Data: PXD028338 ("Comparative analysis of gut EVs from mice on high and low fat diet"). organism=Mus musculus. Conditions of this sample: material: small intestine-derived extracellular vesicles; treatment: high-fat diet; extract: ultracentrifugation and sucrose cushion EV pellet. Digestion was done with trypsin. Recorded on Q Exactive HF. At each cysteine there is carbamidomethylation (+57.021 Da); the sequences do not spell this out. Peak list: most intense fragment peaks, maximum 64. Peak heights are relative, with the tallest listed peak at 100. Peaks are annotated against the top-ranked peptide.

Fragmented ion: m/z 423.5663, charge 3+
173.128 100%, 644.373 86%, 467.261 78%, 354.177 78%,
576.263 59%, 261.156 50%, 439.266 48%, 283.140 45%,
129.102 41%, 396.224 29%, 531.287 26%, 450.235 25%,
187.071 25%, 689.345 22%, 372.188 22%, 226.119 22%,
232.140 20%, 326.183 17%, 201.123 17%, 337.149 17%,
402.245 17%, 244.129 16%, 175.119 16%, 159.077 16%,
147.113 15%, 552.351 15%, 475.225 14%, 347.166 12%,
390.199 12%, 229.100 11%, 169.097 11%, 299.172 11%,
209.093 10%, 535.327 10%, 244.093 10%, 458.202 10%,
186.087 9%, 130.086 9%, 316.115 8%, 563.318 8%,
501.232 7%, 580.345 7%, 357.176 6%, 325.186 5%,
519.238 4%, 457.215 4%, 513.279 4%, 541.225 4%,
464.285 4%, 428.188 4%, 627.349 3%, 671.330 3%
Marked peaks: 129.10 [y1-H2O]; 130.09 [y1-NH3]; 147.11 [y1]; 244.13 [y2-NH3]; 261.16 [y2]; 283.14 [PAN internal]; 299.17 [NAL internal]; 316.12 [GEE internal]; 354.18 [PANA internal]; 372.19 [y3-H2O]; 390.20 [y3]; 396.22 [b4]; 439.27 [a5]; 450.24 [b5-NH3]; 467.26 [b5]; 501.23 [y4-H2O]; 519.24 [y4]; 552.35 [a6]; 563.32 [b6-NH3]; 576.26 [y5]; 580.35 [b6]; 671.33 [y6-H2O]; 689.35 [y6]
Assignment: LPANALLGEENK (almost certain)
Mods: none; Molecular formula: C55H93N15O19; Mass error: -0.1 ppm; Intensity explained: 54%; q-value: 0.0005; Protein match: Long-chain specific acyl-CoA dehydrogenase, mitochondrial (Acadl, P51174); Order not shown by the fragments: L1-N4